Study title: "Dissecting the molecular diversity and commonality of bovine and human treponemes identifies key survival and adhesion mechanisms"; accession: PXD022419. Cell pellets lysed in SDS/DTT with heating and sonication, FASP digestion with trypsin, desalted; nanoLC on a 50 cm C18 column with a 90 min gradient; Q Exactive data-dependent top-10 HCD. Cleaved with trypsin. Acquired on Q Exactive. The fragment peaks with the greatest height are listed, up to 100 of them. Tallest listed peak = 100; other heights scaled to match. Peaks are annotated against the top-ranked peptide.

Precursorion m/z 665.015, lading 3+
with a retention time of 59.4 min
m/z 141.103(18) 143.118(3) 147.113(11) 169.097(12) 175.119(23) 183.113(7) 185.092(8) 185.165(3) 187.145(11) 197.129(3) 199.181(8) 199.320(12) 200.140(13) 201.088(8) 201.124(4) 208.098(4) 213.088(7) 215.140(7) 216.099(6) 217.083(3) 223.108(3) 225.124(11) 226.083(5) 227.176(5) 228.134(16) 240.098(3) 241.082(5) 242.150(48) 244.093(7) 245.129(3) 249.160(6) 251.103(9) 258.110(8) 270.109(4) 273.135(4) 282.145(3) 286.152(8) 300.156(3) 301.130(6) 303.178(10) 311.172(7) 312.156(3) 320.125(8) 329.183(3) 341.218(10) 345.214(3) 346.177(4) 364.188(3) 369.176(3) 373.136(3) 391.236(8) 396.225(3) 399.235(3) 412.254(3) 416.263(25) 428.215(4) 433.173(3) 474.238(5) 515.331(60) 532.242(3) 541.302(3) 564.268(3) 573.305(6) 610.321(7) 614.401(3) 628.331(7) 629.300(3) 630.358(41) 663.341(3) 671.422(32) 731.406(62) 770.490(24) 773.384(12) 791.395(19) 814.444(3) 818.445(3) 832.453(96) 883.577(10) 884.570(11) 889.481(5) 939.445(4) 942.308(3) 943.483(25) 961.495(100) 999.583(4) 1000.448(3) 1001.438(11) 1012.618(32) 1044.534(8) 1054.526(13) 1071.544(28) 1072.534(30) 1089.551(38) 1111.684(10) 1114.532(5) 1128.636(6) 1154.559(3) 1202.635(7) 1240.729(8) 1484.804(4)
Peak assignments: y1 (175.119), y2 (303.178), y3 (416.263), y4 (515.331), y5 (630.358), y6 (731.406), y7 (832.453), y8 (961.495), y9 (1089.551), y10 (1202.635), b2 (242.150), b3 (341.218), b4 (412.254), b5 (541.302), b6 (628.331), b7 (791.395), y2-NH3 (286.152), y3-NH3 (399.235), y7-H2O (814.444), y8-H2O (943.483), y9-H2O (1071.544), y9-NH3 (1072.534), b2-NH3 (225.124), b6-H2O (610.321), b7-H2O (773.384), int QV-CO (200.140), int AE (201.088), int ES (217.083), int SY-CO (223.108), int QV (228.134), int QE-H2O (240.098), int SY (251.103), int QE (258.110), int VAE-H2O (282.145), int VAE (300.156), int SYL-H2O (346.177), int SYL (364.188), int QVAE (428.215)
Plausible peptides:
#1 IQVAESYLQETTDVIQR (firm)
Elemental formula: C86H141N23O31; Intensity explained: 64%; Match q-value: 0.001; Protein: Flagellar filament 33 kDa core protein (P21989); Residues: 73-89; Peptide ends: one end was not made by the enzyme; Residues whose order the peaks leave open: I1-Q2